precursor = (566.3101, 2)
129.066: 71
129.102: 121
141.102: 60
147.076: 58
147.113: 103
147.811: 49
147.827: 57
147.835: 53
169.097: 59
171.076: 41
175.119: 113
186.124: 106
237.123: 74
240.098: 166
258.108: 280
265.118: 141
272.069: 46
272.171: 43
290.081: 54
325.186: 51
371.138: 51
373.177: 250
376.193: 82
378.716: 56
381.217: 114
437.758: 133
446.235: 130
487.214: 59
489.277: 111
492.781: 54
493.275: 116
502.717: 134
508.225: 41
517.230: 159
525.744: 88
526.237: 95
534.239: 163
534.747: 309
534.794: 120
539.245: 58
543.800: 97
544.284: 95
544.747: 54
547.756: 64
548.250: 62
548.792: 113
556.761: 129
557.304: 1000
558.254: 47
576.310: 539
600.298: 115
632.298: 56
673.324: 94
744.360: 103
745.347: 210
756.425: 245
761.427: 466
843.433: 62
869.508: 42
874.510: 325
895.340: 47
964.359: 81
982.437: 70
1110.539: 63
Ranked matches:
1. EQIK(+57.02)SLNSR | 90%
Formula: C46H82N16O17
Monoisotopic mass: 1130.6044 Da
Error: +1.1 ppm
Intensity explained: 46%
Order not fixed by the main ion series: E1-Q2, N7-S8
Peak assignments:
y1	175.12
b2-H2O	240.10
b2	258.11
y3	376.19
b6²⁺	378.72
y6²⁺	381.22
y7²⁺	437.76
y4	489.28
y8-H2O²⁺	492.78
y8-NH3²⁺	493.28
precursor-H2O²⁺	557.30
y5	576.31
b6	756.43
y6	761.43
y7	874.51

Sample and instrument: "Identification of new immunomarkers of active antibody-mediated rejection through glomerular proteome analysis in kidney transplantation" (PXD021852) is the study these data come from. Sample source (organism): Homo sapiens. Recorded for this sample: material: laser-microdissected glomeruli from FFPE kidney allograft biopsy. Enzyme used for proteolysis: trypsin. Instrument of acquisition: Orbitrap Fusion Lumos.